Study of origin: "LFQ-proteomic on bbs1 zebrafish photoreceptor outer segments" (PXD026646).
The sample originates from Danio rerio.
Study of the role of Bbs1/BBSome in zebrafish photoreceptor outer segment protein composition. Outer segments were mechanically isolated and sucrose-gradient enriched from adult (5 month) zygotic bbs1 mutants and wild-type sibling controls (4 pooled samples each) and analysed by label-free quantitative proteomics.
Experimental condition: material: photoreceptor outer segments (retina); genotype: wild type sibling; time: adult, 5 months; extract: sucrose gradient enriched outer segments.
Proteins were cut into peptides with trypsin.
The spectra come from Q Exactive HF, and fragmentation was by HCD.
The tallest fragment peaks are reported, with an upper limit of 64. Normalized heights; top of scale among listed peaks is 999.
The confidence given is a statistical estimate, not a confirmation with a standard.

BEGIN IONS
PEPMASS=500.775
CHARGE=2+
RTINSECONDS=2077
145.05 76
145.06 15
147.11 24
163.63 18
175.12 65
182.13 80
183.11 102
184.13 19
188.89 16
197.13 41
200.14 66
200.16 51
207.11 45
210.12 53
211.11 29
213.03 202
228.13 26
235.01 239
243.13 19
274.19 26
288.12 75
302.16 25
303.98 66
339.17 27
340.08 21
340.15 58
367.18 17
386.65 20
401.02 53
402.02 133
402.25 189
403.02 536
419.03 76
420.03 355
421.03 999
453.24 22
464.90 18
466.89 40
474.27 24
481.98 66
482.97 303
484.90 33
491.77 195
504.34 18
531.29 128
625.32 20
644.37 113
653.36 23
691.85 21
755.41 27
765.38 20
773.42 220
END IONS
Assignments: 175.12 [y(1)], 200.14 [a(2)], 210.12 [b(2)-H2O], 211.11 [b(2)-NH3], 228.13 [b(2)], 274.19 [y(2)], 339.17 [b(3)-H2O], 340.15 [b(3)-NH3], 402.25 [y(4)], 453.24 [b(4)-NH3], 491.77 [parent-H2O++], 531.29 [y(5)], 644.37 [y(6)], 755.41 [y(7)-H2O], 773.42 [y(7)]
Peptide: QVELEGAVR (prob. 0.80); QVEIEGAVR (prob. 0.15)
Mass alone cannot separate the I and L versions.